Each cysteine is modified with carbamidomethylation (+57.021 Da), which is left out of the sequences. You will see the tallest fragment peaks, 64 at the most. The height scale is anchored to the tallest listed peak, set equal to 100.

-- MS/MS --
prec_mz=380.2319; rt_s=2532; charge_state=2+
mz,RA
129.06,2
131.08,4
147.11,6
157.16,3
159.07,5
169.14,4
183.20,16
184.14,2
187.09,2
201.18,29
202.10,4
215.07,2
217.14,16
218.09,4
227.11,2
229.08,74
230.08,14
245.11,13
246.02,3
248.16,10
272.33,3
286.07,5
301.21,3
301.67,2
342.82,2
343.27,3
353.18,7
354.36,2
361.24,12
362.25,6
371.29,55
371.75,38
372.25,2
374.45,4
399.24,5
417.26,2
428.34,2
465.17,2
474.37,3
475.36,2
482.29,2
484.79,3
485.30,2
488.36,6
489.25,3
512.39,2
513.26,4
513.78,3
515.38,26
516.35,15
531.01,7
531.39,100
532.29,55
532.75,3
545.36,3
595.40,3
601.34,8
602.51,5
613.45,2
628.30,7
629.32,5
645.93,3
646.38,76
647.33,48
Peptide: IDGLITK
Confidence: secure
Not ruled out: none
Modifications: none; Molecular formula: C34H62N8O11; Theoretical neutral mass: 758.4538 Da; Share of listed intensity explained: 51%; Bond coverage: 6 of 6; Source protein: Serine/threonine-protein phosphatase (AB1Y20_009708, A0AB34K6N6); Position in protein: 39-45; Species: Prymnesium parvum; Order not fixed by the main ion series: none
Annotation: 129.06 y1-H2O; 147.11 y1; 201.18 a2; 229.08 b2; 248.16 y2; 286.07 b3; 343.27 y3-H2O; 361.24 y3; 371.29 p-H2O++; 399.24 b4; 474.37 y4; 512.39 b5; 531.39 y5; 595.40 b6-H2O; 613.45 b6; 646.38 y6

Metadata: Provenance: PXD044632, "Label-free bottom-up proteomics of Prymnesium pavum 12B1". The sample derives from Prymnesium parvum. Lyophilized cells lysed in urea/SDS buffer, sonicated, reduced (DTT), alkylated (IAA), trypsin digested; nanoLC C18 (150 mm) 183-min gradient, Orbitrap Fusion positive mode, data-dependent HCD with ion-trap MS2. The sample: strain: 12B1; material: lyophilized cell pellet; extract: tryptic peptides (urea/SDS lysate). Cleaved with trypsin. The spectra come from Orbitrap Fusion, and fragmentation was by CID. Fragment masses are of low resolution, good to about 0.5 m/z.